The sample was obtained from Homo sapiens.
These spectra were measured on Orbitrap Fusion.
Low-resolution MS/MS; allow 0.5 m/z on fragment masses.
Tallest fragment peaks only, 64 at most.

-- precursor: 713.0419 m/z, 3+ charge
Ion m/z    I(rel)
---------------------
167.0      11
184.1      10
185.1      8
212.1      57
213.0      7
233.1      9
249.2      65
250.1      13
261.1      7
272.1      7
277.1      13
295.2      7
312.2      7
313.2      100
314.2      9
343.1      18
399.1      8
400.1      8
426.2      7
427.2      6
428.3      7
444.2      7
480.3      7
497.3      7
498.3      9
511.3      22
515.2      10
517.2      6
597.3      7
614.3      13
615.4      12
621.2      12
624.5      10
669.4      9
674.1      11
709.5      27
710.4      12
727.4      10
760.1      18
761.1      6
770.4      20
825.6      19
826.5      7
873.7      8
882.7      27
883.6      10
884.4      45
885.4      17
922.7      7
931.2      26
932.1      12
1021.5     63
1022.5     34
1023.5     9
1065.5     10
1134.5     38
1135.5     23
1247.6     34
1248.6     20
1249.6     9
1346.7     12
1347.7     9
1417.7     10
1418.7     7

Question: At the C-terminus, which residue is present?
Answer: It is arginine (R).

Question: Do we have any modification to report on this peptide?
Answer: Yes. Modification(s): a heavy SILAC label on R18.

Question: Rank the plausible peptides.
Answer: LYPNMTAVLLHNTQLDQR(+10.01) (confident)

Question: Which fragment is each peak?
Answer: y2 (313.2), a2 (249.2), y8 (1021.5), y7 (884.4), y9 (1134.5), y8 isotope (1022.5), y10 (1247.6), y12^2 (709.5), y15^2 (882.7), y16^2 (931.2), y9 isotope (1135.5), y8^2 (511.3), y10 isotope (1248.6), y6 (770.4), y14^2 (825.6), y13^2 (760.1), y7 isotope (885.4), b2 (277.1), y16^3 (621.2), y11 (1346.7), y1-H2O (167.0), y11^2 (674.1), y12 (1417.7), y10^2 (624.5), y5 (669.4), y11 isotope (1347.7), y1 (185.1), y3 (428.3), y2-H2O (295.2), y12 isotope (1418.7)

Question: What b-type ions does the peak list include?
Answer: b2.

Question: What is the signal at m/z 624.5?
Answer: Ion y10^2 is the peak at m/z 624.5: the last 10 residues (LLHNTQLDQR), charge 2+.

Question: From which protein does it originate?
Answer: Polyribonucleotide nucleotidyltransferase 1, mitochondrial (PNPT1, Q8TCS8), residues 698 to 715.

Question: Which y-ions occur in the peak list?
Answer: y1, y2, y3, y5, y6, y7, y8, y9, y10, y11, y12, y13, y14, y15 and y16.